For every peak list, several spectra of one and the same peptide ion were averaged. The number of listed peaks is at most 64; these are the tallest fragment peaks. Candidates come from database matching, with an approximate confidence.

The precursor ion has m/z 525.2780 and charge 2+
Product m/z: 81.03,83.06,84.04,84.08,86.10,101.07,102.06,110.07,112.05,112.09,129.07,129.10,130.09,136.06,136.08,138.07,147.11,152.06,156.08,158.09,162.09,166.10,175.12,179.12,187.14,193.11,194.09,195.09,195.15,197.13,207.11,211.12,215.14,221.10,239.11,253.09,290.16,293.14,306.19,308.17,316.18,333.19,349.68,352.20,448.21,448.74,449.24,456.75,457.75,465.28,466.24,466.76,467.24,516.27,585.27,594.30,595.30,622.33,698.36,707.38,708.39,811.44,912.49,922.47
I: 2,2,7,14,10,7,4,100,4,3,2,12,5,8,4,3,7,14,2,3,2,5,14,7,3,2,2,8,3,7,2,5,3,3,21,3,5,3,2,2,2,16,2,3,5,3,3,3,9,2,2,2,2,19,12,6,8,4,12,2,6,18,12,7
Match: HTLLHDASR
Confidence in the match: confident, 99%
Could also be: none
Intensity explained: 60% | Protein match: Glycine cleavage system transcriptional activator (gcvA, P0A9F6) | Taxon: Escherichia coli
Peak labels: 86.10: Imm-L/I; 110.07: Imm-H; 112.09: Imm-R-NH3; 158.09: y1-NH3; 175.12: y1; 187.14: int. TL-CO; 197.13: int. TL-H2O; 211.12: a2; 215.14: int. TL; 221.10: b2-H2O; 239.11: b2; 253.09: int. HD; 293.14: y5(2+); 333.19: y3; 349.68: y6(2+); 352.20: b3; 448.21: y4; 456.75: y8(2+); 465.28: b4; 516.27: precursor-H2O(2+); 585.27: y5; 698.36: y6; 811.44: y7; 912.49: y8

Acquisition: Biological source: Escherichia coli. Peptide fragmentation: HCD.